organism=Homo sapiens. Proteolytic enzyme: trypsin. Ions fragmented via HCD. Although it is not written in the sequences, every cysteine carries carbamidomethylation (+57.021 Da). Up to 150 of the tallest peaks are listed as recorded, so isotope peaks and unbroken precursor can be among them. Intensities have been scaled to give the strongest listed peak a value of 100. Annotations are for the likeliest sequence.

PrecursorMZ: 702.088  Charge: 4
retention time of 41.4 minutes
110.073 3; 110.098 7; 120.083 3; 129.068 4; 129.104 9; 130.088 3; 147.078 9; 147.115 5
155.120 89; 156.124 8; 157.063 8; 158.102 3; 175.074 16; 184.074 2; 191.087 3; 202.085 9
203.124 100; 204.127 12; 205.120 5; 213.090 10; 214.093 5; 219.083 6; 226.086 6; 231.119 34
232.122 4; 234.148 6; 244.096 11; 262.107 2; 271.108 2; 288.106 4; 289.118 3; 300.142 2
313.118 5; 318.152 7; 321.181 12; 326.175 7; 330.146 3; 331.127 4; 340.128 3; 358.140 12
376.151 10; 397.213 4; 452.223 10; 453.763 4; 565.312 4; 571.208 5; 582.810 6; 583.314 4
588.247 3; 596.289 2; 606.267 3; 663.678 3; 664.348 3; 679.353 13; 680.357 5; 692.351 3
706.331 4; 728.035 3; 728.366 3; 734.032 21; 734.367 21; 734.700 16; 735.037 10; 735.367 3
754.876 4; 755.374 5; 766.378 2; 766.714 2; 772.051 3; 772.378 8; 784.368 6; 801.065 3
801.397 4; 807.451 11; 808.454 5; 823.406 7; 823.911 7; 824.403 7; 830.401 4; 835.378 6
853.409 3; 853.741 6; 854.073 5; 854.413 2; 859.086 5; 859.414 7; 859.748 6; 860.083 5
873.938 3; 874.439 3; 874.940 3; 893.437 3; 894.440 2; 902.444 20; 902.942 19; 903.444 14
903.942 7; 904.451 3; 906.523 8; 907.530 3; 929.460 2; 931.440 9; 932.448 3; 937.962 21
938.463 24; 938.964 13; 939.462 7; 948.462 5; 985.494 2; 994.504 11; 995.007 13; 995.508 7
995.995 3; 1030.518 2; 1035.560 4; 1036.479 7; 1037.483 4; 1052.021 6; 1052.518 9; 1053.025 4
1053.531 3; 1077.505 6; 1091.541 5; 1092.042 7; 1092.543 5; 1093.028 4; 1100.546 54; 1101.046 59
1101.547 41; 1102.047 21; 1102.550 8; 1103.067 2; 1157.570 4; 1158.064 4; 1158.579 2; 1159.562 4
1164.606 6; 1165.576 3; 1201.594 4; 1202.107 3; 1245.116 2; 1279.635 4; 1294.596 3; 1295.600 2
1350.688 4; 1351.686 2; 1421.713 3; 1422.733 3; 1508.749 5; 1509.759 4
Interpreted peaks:
Imm-H 110.073
internal AG 129.068
y1-H2O 129.104
y1-NH3 130.088
internal SS-CO 147.078
y1 147.115
internal SS-H2O 157.063
internal SS 175.074
internal SN-H2O 184.074
internal MS-CO 191.087
internal SN 202.085
a2 203.124
a2 iso1 204.127
internal PD 213.090
internal MS 219.083
b2 231.119
b2 iso1 232.122
y2 234.148
internal SSS-H2O 244.096
internal SSS 262.107
internal SSN-H2O 271.108
internal SSN 289.118
b3-H2O 300.142
b3 318.152
y3 321.181
internal PDL 326.175
internal SSSN 376.151
internal PDLA 397.213
y4 452.223
y8++ 453.763
y5 565.312
y10++ 582.810
y10++ iso1 583.314
b6-H2O 588.247
b6 606.267
y6 679.353
y6 iso1 680.357
y21+++ 734.032
y21+++ iso1 734.367
y21+++ iso2 734.700
y21+++ iso3 735.037
y14++ 754.876
y14++ iso1 755.374
y22+++ 772.051
y22+++ iso1 772.378
y23+++ 801.065
y23+++ iso1 801.397
y7 807.451
y7 iso1 808.454
y15++ 823.406
y15++ iso1 823.911
y25+++ 859.086
y25+++ iso1 859.414
y25+++ iso2 859.748
y25+++ iso3 860.083
y16++ 873.938
y16++ iso1 874.439
y16++ iso2 874.940
y17-H2O++ 893.437
y17++ 902.444
y17++ iso1 902.942
y17++ iso2 903.444
y17++ iso3 903.942
y8 906.523
y8 iso1 907.530
b9 931.440
b9 iso1 932.448
y18++ 937.962
y18++ iso1 938.463
y18++ iso2 938.964
y18++ iso3 939.462
y19-H2O++ 985.494
y19++ 994.504
y19++ iso1 995.007
y19++ iso2 995.508
y9 1035.560
y20++ 1052.021
y20++ iso1 1052.518
y20++ iso2 1053.025
y20++ iso3 1053.531
y21-H2O++ 1091.541
y21-H2O++ iso1 1092.042
y21-H2O++ iso2 1092.543
y21++ 1100.546
y21++ iso1 1101.046
y21++ iso2 1101.547
y21++ iso3 1102.047
y22++ 1157.570
y22++ iso1 1158.064
y10 1164.606
y11 1279.635
y13 1421.713
y14 1508.749
y14 iso1 1509.759
Top hit: VMSSSNPDLAGTHSAADEEVKNIMSSK, very strong, 99%
Modified residues: none; Calculated mass: 2804.2957 Da; Protein: Dedicator of cytokinesis protein 8 (DOCK8, Q8NF50); Location: 900-926; Taxon: Homo sapiens